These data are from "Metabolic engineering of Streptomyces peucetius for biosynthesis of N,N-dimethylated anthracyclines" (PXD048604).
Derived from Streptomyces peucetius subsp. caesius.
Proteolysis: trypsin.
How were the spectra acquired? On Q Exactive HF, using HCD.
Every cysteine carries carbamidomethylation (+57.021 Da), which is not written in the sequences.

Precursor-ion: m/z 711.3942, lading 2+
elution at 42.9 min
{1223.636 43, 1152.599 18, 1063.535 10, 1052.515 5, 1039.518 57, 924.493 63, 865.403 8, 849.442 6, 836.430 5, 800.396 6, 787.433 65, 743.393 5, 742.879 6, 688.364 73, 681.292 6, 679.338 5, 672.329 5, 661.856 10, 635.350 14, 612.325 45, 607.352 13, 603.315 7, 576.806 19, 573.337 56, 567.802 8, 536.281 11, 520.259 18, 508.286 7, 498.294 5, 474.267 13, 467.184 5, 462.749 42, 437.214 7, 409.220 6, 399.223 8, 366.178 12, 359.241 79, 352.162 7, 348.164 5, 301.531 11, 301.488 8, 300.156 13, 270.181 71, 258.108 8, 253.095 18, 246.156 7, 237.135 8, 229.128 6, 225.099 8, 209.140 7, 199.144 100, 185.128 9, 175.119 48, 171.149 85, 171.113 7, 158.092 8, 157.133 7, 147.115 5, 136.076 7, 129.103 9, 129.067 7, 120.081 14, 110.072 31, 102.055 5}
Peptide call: VVALDHVDVDIAR
Confidence: 99%
Formula: C62H104N18O20
Mass error: +4.5 ppm
Cleavages seen: 12 of 12
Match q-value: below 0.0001
Protein match: ABC transporter ATP-binding protein (OGH68_14380, A0ABY6I6B7)
Location: 37-49
Order not fixed by the main ion series: none
What each peak is:
* 110.072 = H immonium
* 157.133 = internal AL-CO
* 158.092 = y1-NH3+
* 171.113 = internal VA
* 171.149 = a2+
* 175.119 = y1+
* 185.128 = internal AL
* 199.144 = b2+
* 209.140 = internal HV-CO
* 225.099 = internal DH-CO
* 229.128 = y2-NH3+
* 237.135 = internal HV
* 246.156 = y2+
* 253.095 = internal DH
* 270.181 = b3+
* 300.156 = internal ALD
* 352.162 = internal DHV
* 359.241 = y3+
* 366.178 = internal LDH
* 399.223 = internal VALD
* 437.214 = internal ALDH
* 462.749 = y8++
* 474.267 = y4+
* 498.294 = b5+
* 520.259 = y9++
* 567.802 = y10-H2O++
* 573.337 = y5+
* 576.806 = y10++
* 603.315 = y11-H2O++
* 612.325 = y11++
* 635.350 = b6+
* 661.856 = y12++
* 688.364 = y6+
* 787.433 = y7+
* 849.442 = b8+
* 924.493 = y8+
* 1039.518 = y9+
* 1063.535 = b10+
* 1152.599 = y10+
* 1223.636 = y11+